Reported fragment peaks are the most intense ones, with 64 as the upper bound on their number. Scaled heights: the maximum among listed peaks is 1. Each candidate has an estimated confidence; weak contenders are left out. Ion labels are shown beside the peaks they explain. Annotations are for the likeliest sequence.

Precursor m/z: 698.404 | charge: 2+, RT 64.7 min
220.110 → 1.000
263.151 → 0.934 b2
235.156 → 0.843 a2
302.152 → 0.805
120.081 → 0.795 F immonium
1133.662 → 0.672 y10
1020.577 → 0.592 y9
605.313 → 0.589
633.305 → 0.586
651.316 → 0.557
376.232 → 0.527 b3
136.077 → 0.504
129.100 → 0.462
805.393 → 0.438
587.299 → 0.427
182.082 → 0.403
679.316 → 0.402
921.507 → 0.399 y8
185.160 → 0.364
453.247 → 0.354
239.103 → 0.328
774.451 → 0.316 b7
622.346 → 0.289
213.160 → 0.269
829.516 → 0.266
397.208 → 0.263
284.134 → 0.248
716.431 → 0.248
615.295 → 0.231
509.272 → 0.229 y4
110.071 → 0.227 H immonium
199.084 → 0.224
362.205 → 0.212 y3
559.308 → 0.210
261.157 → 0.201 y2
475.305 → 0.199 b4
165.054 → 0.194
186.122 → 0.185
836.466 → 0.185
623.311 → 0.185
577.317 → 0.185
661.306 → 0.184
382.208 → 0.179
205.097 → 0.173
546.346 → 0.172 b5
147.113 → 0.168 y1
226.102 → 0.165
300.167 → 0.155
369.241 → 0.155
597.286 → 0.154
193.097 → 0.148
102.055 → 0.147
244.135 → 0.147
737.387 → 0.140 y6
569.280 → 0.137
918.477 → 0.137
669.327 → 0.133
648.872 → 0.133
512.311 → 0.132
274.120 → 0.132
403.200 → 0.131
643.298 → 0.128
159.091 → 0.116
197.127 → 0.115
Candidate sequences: {"[Delta:H(2)C(2)]-VHLVAIDIFTNK": 0.70}

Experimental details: The digestion used trypsin.